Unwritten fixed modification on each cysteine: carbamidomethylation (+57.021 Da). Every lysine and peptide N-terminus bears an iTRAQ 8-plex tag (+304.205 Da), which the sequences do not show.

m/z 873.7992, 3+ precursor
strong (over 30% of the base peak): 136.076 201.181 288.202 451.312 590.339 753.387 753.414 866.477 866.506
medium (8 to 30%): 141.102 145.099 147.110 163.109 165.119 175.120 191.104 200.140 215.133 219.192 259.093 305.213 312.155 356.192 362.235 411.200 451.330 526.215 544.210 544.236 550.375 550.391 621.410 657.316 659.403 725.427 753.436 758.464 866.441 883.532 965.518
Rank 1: GLDYIPTETDLTIDFAVK 0.75
Neutral mass: 2618.376 Da
Interpreted peaks: [(451.31, "y1"), (550.39, "y2"), (883.53, "y5"), (362.24, "b1"), (590.34, "b3"), (753.41, "b4"), (866.51, "b5"), (657.32, "PTETDL internal"), (136.08, "imm Y"), (305.21, "whole tag")]

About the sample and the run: This one is from Arachis hypogaea. Recorded for this sample: run type: fraction series; material: shell; extract: high-pH reversed-phase peptide fraction; itraq channels: mixed treatment conditions. Proteins were digested with trypsin. For these measurements the instrument was TripleTOF 5600.